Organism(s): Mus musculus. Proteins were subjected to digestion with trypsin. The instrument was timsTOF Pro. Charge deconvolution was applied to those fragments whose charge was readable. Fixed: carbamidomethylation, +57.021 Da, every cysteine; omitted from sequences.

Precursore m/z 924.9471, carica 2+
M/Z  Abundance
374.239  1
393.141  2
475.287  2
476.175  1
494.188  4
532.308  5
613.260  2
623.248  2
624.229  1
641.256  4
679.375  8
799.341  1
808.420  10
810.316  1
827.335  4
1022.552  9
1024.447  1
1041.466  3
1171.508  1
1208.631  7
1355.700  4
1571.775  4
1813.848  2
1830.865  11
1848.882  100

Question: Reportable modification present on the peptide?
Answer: Yes, hydroxyisobutyrylation on K7.

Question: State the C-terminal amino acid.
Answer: K (lysine).

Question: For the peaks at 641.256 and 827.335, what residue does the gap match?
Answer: The gap comes to 186.079. The residue that fits is tryptophan (W), residue mass 186.079.

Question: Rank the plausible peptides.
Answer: YNDTFWK[+86.0368]EFGTNIK
Match confidence: high, 90%

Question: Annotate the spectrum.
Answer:
1848.882 prec
808.420 y7
1022.552 y8
679.375 y6
1208.631 y9
532.308 y5
1571.775 y12
827.335 b6
1355.700 y10
494.188 b4
641.256 b5
1041.466 b7
613.260 a5
623.248 b5-18
475.287 y4
393.141 b3
374.239 y3
624.229 b5-17
799.341 a6
810.316 b6-17
1024.447 b7-17
476.175 b4-18

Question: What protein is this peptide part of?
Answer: Endoplasmin (Hsp90b1, P08113), residues 480 to 493.